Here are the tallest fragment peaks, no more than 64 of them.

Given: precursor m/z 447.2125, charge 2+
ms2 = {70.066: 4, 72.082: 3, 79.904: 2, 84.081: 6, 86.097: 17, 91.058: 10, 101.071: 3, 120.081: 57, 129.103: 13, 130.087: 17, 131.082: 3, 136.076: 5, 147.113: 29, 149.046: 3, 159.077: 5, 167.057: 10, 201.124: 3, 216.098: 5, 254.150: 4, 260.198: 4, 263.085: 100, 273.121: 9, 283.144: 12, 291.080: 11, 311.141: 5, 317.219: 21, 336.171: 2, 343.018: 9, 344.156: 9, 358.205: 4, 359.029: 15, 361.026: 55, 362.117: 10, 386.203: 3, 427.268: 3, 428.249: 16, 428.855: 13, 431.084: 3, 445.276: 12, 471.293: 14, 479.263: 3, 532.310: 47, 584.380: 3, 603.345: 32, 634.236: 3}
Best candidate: C(+39.99)FASQGIK
Match probability: 75%
Annotated peaks: y1 = 147.113 | y2 = 260.198 | y3 = 317.219 | y4 = 445.276 | y5 = 532.310 | y6 = 603.345 | b2 = 291.080 | b3 = 362.117 | b6 = 634.236 | y1-H2O = 129.103 | y1-NH3 = 130.087 | y4-H2O = 427.268 | y4-NH3 = 428.249 | a2 = 263.085 | int AS-CO = 131.082 | int AS = 159.077 | int SQ = 216.098 | int SQG = 273.121 | int ASQG = 344.156 | int SQGI = 386.203 | imm K-NH3 = 84.081 | imm L/I = 86.097 | imm Q = 101.071 | imm F = 120.081

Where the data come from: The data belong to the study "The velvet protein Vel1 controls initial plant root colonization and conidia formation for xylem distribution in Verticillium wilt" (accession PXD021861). The sample under study is from Verticillium dahliae JR2. The protein sample was treated with trypsin for digestion. Instrument = Q Exactive HF. Fragments with a clear isotope pattern were recalculated as singly charged ions.